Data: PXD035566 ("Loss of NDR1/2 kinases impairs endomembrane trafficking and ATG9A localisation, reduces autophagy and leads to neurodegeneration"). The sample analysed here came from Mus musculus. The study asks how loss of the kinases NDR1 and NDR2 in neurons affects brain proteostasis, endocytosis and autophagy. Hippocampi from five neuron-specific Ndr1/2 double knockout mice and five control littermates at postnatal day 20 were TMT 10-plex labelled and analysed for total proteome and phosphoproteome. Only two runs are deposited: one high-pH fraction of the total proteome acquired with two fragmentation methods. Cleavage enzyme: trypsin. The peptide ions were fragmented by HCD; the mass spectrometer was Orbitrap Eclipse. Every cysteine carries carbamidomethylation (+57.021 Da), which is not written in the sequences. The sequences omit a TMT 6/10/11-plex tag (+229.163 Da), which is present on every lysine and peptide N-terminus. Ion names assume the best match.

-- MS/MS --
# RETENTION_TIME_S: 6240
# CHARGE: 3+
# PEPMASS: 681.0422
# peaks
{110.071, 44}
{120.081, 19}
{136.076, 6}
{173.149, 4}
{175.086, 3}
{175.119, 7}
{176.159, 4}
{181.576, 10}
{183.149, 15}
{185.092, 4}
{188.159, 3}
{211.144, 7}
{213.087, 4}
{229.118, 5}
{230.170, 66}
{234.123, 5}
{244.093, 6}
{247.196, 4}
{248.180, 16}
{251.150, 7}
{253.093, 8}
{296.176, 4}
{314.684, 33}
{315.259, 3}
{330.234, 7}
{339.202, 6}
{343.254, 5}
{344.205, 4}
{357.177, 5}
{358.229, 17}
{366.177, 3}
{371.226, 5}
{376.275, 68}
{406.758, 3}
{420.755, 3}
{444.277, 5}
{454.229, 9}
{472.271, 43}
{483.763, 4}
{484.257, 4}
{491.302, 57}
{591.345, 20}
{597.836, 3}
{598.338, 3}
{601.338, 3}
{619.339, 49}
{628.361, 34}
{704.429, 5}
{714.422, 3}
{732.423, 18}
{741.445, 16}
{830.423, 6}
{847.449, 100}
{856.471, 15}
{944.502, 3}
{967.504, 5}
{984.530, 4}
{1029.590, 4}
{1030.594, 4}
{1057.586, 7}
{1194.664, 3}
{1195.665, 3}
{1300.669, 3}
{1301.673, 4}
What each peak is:
- 110.071: immonium H
- 120.081: immonium F
- 183.149: int(PL-CO)
- 185.092: int(DP-CO)
- 211.144: int(PL)
- 213.087: int(DP)
- 229.118: int(ID)
- 230.170: cleaved tag
- 244.093: int(QN(deam))
- 251.150: int(LH)
- 253.093: int(HD)
- 314.684: y3^2
- 330.234: a1
- 339.202: int(PLQ)
- 357.177: int(LQN(deam))
- 358.229: b1
- 366.177: int(N(deam)LH)
- 371.226: y4^2
- 376.275: y1
- 444.277: a2
- 454.229: int(DPLQ)
- 472.271: b2
- 483.763: y6-H2O^2
- 484.257: y6-NH3^2
- 491.302: y2
- 591.345: a3
- 597.836: y8^2
- 598.338: y8^2 M+1
- 619.339: b3
- 628.361: y3
- 704.429: a4
- 732.423: b4
- 741.445: y4
- 830.423: b5-NH3
- 847.449: b5
- 856.471: y5
- 944.502: b6
- 967.504: y6-NH3
- 984.530: y6
- 1029.590: a7
- 1030.594: a7 M+1
- 1057.586: b7
- 1194.664: y8
- 1195.665: y8 M+1
- 1300.669: b9
- 1301.673: b9 M+1
Proposed peptide: QNFIDPLQN(deam)LHDK - firm
Precursor error: +0.1 ppm
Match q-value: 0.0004
Taxon: Mus musculus
Neutral mass: 2040.105 Da
Order not shown by the fragments: none